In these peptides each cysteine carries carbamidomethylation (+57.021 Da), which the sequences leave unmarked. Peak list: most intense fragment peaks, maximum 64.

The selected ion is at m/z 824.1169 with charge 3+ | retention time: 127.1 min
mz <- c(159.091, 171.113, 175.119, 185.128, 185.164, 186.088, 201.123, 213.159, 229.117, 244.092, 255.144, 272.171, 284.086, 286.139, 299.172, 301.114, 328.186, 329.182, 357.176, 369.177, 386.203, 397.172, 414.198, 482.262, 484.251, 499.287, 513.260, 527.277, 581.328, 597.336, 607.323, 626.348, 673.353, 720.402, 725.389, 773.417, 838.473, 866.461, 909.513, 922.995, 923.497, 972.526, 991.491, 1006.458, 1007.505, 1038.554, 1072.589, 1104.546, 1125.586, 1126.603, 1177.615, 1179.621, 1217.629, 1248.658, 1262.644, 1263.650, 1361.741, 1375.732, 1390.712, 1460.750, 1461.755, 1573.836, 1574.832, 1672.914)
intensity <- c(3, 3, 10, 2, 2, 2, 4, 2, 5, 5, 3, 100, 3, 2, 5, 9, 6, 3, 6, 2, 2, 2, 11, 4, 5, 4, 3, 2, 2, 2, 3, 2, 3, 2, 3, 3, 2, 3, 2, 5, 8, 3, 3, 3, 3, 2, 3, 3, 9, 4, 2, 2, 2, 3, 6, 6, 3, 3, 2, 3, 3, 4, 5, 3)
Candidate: IGQDLVLAGDILHSEALQLPDPR 99%
Mods: none
Calculated monoisotopic mass: 2469.3227 Da
Cleavages seen: 17 of 22
From protein: Metallo-beta-lactamase family protein (SPO2038, Q5LRT6)
Neutral mass: 2469.329 Da
Stretches of unproven order: I1-G2, A8-I11, P20-D21
Interpreted peaks: 171.113 b2, 175.119 y1, 185.128 internal LA, 185.164 internal LV-CO, 186.088 internal GQ, 201.123 internal DL-CO, 213.159 internal LV, 229.117 internal DL, 244.092 internal QD, 255.144 y2-NH3, 272.171 y2, 286.139 internal GDI, 299.172 b3, 301.114 internal GQD, 328.186 internal DLV, 357.176 internal QDL, 386.203 a4, 397.172 b4-NH3, 414.198 b4, 484.251 y4, 499.287 a5, 527.277 b5, 597.336 y5, 626.348 b6, 725.389 y6, 838.473 y7, 866.461 y16²⁺, 909.513 y8, 922.995 y17²⁺, 923.497 y17²⁺ isotope, 972.526 y18²⁺, 1038.554 y9, 1125.586 y10, 1262.644 y11, 1263.650 y11 isotope, 1375.732 y12

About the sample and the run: The study's record names Alteromonas macleodii and Ruegeria pomeroyi DSS-3. Digestion protease: trypsin. Measurements were performed with Orbitrap Fusion as the instrument.